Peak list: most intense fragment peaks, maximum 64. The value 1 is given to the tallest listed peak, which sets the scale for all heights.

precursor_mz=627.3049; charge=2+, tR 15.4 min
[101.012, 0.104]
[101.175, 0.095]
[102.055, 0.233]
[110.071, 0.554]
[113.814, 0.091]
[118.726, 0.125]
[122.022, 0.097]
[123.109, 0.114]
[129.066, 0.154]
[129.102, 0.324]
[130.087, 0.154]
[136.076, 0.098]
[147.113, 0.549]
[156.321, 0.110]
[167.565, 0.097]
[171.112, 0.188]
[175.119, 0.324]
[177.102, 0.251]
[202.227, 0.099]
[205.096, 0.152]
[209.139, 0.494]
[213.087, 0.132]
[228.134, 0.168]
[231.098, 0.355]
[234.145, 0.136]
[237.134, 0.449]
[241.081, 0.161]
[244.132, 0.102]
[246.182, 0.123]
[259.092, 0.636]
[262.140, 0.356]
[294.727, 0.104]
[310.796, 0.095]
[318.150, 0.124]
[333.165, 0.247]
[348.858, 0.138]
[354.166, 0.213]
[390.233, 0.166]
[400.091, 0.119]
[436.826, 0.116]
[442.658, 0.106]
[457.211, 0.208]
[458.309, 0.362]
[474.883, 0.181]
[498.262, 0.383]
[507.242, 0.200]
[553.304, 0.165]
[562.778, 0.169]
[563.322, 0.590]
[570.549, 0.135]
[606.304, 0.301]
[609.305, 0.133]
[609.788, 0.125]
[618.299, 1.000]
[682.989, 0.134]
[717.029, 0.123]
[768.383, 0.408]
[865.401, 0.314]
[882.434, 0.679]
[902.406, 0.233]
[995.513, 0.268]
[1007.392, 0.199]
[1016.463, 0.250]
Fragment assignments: 147.11 [y1] | 262.14 [y2] | 390.23 [y3] | 553.30 [y4] | 768.38 [y6] | 882.43 [y7] | 995.51 [y8] | 498.26 [y8^2] | 562.78 [y9^2] | 259.09 [b2] | 129.10 [y1-H2O] | 130.09 [y1-NH3] | 244.13 [y2-H2O] | 865.40 [y7-NH3] | 241.08 [b2-H2O] | 354.17 [b3-H2O] | 102.06 [a1] | 231.10 [a2] | 618.30 [precursor-H2O^2] | 228.13 [internal-LN] | 136.08 [Y immonium]
Likeliest peptide: EELNSQYKDK
Probability: 0.99
Modified residues: none
Molecular formula: C53H84N14O21
Error: +1.4 ppm
Bonds covered: 8 of 9
Protein: Beta-adaptin-like protein (AXG93_1200s1350, A0A176WKW5)
Location: 22-31
Precursor neutral mass: 1252.595 Da

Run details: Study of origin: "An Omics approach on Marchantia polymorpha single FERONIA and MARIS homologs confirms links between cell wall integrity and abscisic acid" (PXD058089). In terms of species, the sample is from Marchantia polymorpha. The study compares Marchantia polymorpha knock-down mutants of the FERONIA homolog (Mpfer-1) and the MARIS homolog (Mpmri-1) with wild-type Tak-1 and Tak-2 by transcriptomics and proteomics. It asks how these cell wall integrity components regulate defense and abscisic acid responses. Sample conditions: run type: fraction series; material: thallus with rhizoids; pooled conditions: Tak-1, Tak-2, Mpfer-1, Mpmri-1; extract: strong cation exchange fractionation; fraction: SCX fraction 5. Protease used: trypsin. Instrument: Q Exactive Plus; fragmentation: HCD.